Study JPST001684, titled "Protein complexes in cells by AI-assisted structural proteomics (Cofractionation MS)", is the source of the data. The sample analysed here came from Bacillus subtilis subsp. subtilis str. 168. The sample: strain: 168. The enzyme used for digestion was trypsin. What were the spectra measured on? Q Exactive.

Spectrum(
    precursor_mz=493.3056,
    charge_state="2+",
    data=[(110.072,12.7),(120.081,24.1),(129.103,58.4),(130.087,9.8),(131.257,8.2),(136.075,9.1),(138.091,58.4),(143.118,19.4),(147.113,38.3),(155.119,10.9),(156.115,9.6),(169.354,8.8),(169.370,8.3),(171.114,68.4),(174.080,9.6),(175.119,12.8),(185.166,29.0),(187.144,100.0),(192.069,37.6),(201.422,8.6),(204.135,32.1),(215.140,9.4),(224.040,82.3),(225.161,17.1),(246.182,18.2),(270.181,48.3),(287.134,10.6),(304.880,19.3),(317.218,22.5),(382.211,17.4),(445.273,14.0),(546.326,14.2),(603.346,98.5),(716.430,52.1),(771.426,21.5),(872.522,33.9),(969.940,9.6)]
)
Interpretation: IGVIGTGAIGK, probability 99%
Formula: C44H80N12O13
Monoisotopic mass: 984.5968 Da
Precursor error: -0.1 ppm
Bond coverage: 9 of 10
Source protein: Inositol 2-dehydrogenase/D-chiro-inositol 3-dehydrogenase (iolG, P26935)
Organism: Bacillus subtilis
Observed mass: 984.597 Da
Fragment matches: 147.113 is y1, 204.135 is y2, 317.218 is y3, 445.273 is y5, 546.326 is y6, 603.346 is y7, 716.430 is y8, 872.522 is y10, 171.114 is b2, 270.181 is b3, 129.103 is y1-H2O, 130.087 is y1-NH3, 143.118 is a2, 287.134 is GTGA internal